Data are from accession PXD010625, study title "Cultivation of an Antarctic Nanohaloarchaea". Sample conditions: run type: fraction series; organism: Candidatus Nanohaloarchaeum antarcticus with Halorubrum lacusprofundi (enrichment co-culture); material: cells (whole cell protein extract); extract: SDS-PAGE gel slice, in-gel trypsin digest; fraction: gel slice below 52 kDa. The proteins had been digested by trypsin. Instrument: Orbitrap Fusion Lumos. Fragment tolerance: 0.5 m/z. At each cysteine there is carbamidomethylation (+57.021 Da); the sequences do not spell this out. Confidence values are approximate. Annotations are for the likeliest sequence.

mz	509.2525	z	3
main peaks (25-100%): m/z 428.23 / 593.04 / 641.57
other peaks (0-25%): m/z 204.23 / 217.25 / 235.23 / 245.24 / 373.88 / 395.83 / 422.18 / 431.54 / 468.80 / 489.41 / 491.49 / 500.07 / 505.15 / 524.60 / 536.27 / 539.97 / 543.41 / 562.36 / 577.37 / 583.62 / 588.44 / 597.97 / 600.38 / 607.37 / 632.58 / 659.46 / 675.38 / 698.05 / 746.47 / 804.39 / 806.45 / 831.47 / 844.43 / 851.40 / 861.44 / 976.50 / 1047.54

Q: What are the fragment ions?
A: 204.23 is y2, 562.36 is y5, 675.38 is y6, 746.47 is y7, 373.88 is y7 2+, 861.44 is y8, 431.54 is y8 2+, 976.50 is y9, 1047.54 is y10, 524.60 is y10 2+, 593.04 is y11 2+, 395.83 is y11 3+, 641.57 is y12 2+, 428.23 is y12 3+, 698.05 is y13 2+, 245.24 is b2, 851.40 is b8, 844.43 is y8-NH3, 632.58 is y12-H2O 2+, 217.25 is a2

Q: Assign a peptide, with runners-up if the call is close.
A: MLPHADDAISRDGK (prob. 99%)

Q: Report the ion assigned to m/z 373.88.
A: At m/z 373.88: y7 2+, corresponding to the last 7 residues (AISRDGK), charge 2+.